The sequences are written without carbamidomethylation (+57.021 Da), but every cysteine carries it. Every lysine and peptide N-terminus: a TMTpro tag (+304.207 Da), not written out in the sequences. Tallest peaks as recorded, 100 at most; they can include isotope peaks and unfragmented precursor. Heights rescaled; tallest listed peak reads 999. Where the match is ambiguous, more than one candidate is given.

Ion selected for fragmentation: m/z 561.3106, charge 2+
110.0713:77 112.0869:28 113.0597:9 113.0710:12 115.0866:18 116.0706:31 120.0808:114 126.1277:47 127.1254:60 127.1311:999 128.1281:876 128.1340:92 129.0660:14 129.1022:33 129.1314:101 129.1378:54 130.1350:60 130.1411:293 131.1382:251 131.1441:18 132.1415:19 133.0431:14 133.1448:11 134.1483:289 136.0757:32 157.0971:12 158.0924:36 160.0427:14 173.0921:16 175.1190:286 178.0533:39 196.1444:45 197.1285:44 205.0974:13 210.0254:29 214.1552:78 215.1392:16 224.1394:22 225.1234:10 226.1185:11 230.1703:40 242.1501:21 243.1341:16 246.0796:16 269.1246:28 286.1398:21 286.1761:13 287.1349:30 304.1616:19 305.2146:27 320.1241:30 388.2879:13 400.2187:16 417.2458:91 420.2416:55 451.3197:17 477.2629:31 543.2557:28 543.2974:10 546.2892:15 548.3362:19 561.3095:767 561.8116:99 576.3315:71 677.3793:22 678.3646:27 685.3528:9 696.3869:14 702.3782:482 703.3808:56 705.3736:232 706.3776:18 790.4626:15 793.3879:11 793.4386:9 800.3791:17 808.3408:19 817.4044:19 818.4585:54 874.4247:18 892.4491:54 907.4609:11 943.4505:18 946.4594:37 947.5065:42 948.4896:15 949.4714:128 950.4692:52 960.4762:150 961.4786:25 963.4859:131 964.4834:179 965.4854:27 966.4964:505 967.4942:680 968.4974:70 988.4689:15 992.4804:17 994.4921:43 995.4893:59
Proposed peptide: DGVEIER
Posterior probability: 99%
Competing matches: none in contention
Modifications: only the fixed ones
Calculated monoisotopic mass: 1120.6049 Da
Precursor error: +1.6 ppm
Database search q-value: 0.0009
Protein's organism: Mus musculus
Observed mass: 1120.607 Da
Order taken from the database: none
Marked peaks: 175.1190 y1, 304.1616 y2, 417.2458 y3, 546.2892 y4, 702.3782 y6, 420.2416 b1, 477.2629 b2, 576.3315 b3, 705.3736 b4, 818.4585 b5, 947.5065 b6, 158.0924 y1-NH3, 287.1349 y2-NH3, 400.2187 y3-NH3, 685.3528 y6-NH3, 548.3362 a3, 677.3793 a4, 790.4626 a5, 561.3095 p++, 286.1398 internal-GVE, 112.0869 immonium R-NH3, 305.2146 whole tag, 126.1277 tag reporter, 127.1254 tag reporter, 127.1311 tag reporter, 128.1281 tag reporter, 128.1340 tag reporter, 129.1314 tag reporter, 129.1378 tag reporter, 130.1350 tag reporter, 130.1411 tag reporter, 131.1382 tag reporter, 131.1441 tag reporter, 132.1415 tag reporter, 133.1448 tag reporter, 134.1483 tag reporter, 561.8116 p++ iso1, 703.3808 y6 iso1, 706.3776 b4 iso1

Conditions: The study's record names Acyrthosiphon pisum and Mus musculus. The sample: material: tissue membrane protein fraction (pooled TMT mix of six tissues); tmt channels: kidney, heart, brain, liver, brown adipose tissue, white adipose tissue (2 replicates each), tissue mixture; extract: SDC-ACE enriched de-palmitoylated peptides; method: TMTpro labelling, high pH RP fractionation, Orbitrap Exploris 480, HCD; fraction: high pH fraction 05. Proteins were subjected to digestion with trypsin. Ions fragmented via HCD.